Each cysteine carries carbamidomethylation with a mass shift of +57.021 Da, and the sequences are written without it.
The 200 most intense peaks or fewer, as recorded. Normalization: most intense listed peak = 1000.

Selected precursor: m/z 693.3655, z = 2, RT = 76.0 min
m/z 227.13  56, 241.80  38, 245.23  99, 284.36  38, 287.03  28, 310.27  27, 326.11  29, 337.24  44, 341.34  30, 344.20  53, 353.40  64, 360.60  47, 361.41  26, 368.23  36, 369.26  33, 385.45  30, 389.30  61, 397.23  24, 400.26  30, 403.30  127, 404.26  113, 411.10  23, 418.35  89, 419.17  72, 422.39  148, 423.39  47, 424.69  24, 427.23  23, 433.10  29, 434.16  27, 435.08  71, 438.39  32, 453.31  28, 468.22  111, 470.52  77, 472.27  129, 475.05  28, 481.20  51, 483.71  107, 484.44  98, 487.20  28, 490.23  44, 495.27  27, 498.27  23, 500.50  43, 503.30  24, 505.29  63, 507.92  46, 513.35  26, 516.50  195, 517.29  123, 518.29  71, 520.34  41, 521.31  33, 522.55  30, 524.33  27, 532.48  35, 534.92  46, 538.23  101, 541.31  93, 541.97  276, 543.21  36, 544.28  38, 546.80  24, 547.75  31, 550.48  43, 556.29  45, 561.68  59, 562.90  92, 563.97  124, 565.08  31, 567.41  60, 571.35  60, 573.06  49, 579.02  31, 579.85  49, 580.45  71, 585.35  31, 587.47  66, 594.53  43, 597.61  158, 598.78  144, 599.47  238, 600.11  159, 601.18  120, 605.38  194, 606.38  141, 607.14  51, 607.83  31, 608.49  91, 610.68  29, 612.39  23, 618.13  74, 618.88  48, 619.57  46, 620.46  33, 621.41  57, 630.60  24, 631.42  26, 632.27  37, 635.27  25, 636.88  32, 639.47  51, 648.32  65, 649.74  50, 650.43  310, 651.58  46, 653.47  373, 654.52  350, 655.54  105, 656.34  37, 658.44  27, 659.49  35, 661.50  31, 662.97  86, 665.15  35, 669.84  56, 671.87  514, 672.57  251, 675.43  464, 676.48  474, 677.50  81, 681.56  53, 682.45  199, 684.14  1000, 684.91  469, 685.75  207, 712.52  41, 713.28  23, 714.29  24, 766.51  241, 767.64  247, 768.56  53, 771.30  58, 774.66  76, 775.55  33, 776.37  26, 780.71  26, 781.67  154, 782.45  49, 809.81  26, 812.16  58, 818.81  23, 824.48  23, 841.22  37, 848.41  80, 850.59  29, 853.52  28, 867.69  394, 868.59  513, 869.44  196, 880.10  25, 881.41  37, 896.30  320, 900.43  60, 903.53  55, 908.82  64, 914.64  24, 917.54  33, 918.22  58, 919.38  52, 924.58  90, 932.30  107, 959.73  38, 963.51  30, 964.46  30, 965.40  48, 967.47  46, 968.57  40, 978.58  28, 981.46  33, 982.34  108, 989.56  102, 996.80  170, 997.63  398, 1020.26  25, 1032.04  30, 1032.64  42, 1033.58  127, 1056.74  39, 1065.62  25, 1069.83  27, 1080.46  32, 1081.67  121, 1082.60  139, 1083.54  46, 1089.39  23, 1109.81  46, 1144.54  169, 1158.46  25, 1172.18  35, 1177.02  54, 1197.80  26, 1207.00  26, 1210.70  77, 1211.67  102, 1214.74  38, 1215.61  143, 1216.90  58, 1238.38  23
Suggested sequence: GLAFTDVDVDSIK(+6.02), firm, 99%
Molecular formula: C55[13C]6H98N14O22
Calculated mass: 1384.7181 Da
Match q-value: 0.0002
Observed mass: 1384.716 Da
Residues whose order the peaks leave open: G1-L2, T5-D6, S11-K13
Ion assignments:
353.40  y3
389.30  b4
468.22  y4
472.27  b5-18
567.41  y5
605.38  b6
608.49  y11^2
682.45  y6
684.14  p-18^2
997.63  y9
1033.58  b10
1144.54  y10
1215.61  y11 or b12-18

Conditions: In terms of species, the sample is from Mus musculus. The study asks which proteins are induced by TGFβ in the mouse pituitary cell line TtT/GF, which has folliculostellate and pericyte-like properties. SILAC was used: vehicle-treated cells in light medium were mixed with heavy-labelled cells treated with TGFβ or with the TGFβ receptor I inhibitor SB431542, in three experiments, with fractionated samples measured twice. Conditions of this sample: strain: TtT/GF; material: cultured cells; silac mix: vehicle (light) and TGFβ (heavy); fraction: fraction 2. Peptides were generated by digestion with trypsin. Which instrument? LTQ Orbitrap. Fragment tolerance: 0.5 m/z.